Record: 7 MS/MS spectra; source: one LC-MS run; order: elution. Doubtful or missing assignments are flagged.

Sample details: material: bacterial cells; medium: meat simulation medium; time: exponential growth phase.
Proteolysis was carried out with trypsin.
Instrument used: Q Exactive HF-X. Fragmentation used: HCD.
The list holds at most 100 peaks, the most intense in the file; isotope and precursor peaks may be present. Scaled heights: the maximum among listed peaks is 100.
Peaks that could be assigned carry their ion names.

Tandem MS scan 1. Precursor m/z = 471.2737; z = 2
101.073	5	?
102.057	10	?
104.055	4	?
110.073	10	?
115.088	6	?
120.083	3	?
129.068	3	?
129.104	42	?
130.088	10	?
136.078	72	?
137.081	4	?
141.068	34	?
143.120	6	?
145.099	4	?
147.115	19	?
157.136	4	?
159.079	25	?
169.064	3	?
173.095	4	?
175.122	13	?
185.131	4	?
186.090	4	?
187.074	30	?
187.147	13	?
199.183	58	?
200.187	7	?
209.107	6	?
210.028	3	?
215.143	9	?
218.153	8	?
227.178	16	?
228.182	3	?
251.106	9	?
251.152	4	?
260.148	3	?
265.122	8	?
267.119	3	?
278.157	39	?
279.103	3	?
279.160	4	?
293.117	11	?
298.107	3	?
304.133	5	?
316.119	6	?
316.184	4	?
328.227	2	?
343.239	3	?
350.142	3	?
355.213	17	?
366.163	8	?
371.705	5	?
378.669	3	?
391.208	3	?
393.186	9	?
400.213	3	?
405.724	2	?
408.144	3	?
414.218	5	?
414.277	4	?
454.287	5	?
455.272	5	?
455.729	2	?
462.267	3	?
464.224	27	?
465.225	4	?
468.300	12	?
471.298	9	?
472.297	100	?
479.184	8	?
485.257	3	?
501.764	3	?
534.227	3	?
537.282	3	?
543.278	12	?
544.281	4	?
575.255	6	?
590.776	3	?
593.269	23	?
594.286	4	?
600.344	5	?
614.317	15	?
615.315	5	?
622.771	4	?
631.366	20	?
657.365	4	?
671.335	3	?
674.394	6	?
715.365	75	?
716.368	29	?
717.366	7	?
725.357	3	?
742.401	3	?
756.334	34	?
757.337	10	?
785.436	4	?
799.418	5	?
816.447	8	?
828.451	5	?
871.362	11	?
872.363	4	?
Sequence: no peptide assigned
Observed mass: 940.533 Da

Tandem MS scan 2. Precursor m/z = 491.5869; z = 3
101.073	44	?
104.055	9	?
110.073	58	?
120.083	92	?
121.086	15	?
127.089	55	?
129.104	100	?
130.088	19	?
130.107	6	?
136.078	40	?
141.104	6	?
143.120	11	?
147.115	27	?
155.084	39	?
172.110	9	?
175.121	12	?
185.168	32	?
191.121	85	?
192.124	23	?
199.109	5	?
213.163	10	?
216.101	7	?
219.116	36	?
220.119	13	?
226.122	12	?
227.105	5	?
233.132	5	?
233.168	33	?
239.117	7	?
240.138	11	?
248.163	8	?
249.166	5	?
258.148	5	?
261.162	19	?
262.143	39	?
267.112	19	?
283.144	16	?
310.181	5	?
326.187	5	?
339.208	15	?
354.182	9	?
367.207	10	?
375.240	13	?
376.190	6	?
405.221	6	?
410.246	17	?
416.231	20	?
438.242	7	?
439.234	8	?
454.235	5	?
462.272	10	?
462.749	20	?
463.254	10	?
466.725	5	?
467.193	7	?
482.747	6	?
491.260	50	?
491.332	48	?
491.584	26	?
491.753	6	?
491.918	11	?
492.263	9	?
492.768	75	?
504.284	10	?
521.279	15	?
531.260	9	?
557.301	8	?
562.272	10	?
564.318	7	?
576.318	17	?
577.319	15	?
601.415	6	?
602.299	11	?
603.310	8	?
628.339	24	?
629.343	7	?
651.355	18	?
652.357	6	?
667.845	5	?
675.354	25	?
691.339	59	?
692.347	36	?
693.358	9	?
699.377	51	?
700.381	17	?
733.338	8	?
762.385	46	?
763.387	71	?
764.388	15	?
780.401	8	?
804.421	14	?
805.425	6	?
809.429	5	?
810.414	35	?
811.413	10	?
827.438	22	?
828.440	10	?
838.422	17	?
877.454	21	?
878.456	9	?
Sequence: unknown
Observed mass: 1471.739 Da

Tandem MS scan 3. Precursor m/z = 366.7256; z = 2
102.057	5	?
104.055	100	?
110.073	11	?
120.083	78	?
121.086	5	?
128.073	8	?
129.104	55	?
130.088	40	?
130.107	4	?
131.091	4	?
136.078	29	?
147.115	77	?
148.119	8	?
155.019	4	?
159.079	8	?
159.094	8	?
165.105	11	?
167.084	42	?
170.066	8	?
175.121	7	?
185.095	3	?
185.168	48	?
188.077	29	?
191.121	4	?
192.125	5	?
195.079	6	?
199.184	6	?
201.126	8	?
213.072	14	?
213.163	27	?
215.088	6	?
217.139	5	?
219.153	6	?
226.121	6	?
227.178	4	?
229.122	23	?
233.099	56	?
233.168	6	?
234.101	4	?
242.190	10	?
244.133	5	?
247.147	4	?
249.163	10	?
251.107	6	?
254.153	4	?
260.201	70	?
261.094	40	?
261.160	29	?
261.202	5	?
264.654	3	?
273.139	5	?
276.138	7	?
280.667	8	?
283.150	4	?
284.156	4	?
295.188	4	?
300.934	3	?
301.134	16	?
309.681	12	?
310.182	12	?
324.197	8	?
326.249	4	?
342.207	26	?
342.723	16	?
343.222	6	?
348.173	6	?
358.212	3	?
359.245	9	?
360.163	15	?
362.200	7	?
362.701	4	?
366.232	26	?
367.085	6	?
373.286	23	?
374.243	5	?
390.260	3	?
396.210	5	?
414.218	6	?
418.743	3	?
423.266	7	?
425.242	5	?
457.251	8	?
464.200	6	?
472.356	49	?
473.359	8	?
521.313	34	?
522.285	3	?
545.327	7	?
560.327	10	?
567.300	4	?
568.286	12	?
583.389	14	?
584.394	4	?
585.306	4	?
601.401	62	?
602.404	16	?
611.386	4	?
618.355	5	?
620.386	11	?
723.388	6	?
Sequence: no reliable match
Observed mass: 731.437 Da

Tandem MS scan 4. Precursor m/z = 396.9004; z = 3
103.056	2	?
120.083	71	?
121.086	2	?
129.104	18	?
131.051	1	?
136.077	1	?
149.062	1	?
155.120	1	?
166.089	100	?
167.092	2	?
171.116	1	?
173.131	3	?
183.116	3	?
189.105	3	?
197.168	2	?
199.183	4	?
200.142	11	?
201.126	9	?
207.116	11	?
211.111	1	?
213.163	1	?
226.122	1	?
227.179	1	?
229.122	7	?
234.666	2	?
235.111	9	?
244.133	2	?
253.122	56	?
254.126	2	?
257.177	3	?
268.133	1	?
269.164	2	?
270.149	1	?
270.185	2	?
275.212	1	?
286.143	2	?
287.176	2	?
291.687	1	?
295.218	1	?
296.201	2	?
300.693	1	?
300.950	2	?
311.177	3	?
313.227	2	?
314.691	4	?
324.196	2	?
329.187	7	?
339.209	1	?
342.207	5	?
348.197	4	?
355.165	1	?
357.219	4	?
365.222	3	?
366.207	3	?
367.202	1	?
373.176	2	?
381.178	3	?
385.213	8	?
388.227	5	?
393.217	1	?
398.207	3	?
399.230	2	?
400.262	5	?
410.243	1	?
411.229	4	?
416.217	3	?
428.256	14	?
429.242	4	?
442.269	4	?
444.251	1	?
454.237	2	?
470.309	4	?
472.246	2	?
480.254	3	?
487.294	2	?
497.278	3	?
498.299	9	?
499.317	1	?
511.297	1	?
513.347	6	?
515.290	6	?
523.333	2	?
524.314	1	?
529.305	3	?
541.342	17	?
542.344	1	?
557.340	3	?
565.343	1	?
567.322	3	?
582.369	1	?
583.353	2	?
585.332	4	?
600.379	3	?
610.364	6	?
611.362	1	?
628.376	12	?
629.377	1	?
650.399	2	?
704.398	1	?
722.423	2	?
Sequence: no confident match
Observed mass: 1187.679 Da

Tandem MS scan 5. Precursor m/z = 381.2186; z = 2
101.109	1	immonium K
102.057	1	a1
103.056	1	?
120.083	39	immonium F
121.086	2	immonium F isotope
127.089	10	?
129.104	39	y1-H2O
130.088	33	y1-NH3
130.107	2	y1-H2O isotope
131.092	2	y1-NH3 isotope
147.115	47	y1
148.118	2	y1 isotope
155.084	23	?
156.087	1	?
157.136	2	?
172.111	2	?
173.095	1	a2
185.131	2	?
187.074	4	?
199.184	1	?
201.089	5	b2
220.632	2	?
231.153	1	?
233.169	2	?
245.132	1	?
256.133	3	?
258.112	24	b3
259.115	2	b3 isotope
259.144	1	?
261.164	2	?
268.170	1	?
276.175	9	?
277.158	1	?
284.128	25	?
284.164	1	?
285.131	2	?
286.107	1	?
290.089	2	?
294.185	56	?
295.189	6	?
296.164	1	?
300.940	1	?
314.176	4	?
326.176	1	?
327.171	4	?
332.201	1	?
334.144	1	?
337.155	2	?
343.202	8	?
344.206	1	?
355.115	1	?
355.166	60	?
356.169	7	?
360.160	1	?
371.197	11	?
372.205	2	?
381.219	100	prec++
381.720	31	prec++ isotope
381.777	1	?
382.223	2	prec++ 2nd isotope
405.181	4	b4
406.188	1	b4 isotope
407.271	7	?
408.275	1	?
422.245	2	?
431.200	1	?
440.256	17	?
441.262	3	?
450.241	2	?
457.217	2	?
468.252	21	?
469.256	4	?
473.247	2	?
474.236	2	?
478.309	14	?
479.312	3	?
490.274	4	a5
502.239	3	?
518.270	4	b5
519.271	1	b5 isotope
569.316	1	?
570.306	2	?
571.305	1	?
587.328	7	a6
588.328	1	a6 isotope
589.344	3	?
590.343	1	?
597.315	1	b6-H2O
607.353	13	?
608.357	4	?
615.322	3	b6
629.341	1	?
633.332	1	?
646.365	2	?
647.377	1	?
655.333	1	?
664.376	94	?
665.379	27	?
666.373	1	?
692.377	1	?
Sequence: EAGFLPK
P(correct): 0.40
Also possible: another sequence or form, 0.60
Observed mass: 760.423 Da

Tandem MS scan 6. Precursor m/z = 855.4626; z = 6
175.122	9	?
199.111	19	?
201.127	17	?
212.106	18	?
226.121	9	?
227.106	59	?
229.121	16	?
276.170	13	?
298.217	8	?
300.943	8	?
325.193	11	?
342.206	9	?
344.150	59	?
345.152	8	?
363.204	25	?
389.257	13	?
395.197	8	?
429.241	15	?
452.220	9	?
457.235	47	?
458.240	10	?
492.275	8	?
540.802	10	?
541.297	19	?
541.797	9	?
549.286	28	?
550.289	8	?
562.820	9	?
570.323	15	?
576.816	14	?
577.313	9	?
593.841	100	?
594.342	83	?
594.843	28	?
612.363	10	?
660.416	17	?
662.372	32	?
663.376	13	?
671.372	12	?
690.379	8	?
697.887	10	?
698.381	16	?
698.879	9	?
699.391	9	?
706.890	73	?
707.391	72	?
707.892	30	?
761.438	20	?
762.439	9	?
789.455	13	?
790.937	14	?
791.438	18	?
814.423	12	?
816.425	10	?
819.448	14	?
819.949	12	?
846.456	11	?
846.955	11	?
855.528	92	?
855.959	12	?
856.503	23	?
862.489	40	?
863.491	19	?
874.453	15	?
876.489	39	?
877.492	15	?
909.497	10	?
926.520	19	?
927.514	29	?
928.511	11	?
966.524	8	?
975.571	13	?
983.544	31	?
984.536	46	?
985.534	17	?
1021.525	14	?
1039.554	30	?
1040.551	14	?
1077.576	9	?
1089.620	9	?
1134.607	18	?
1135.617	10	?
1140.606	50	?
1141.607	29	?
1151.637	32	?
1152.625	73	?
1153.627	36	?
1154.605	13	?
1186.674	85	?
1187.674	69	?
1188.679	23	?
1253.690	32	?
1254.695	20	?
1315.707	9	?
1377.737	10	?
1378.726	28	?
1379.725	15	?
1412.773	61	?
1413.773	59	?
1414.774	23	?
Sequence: none found
Observed mass: 5126.732 Da

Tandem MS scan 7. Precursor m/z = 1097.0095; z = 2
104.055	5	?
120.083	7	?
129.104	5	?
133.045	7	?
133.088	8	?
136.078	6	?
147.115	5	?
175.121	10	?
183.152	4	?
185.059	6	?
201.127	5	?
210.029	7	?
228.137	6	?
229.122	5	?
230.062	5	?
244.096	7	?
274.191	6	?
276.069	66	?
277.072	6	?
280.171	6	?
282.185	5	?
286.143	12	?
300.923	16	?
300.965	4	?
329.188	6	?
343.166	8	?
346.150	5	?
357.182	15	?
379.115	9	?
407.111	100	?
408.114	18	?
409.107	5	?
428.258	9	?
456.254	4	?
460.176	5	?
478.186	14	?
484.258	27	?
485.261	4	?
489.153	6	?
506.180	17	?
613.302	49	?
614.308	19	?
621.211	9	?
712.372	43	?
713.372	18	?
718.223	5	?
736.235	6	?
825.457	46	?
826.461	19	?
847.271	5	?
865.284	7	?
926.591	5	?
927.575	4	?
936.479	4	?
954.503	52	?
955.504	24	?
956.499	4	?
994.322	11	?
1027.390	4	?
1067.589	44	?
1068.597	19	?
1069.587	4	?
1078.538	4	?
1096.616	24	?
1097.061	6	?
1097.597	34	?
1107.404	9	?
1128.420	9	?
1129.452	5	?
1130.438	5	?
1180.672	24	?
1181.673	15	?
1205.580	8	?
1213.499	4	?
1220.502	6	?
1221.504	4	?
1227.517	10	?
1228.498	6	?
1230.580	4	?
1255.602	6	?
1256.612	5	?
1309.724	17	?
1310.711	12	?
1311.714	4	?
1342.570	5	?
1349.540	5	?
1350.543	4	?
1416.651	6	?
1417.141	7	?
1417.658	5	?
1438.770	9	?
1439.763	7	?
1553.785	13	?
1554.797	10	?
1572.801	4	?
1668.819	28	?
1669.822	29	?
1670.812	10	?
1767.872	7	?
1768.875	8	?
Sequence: no reliable match
Observed mass: 2192.004 Da